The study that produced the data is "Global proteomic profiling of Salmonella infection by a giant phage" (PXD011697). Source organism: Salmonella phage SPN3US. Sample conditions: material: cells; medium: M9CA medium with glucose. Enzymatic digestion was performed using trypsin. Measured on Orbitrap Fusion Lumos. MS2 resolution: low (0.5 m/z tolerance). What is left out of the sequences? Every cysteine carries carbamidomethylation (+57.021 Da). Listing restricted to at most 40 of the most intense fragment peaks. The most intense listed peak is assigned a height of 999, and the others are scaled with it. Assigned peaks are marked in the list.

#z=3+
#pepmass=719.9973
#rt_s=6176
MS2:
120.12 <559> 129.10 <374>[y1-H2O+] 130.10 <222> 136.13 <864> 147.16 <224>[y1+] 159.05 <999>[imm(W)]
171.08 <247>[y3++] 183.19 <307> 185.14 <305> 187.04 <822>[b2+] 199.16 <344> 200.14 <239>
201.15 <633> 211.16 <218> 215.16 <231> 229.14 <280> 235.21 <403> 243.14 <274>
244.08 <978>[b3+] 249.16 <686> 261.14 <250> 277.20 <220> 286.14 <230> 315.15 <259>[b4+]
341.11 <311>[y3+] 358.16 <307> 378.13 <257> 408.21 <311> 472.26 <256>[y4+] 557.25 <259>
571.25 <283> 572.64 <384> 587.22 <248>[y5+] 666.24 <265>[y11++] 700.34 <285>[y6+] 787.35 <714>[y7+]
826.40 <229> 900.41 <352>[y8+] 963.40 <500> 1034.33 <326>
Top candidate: DAGADIEVGEDWISLDMHGK
Confidence: 99%
Lower-ranked matches: n/a
Elemental formula: C92H140N24O34S; Error: +0.8 ppm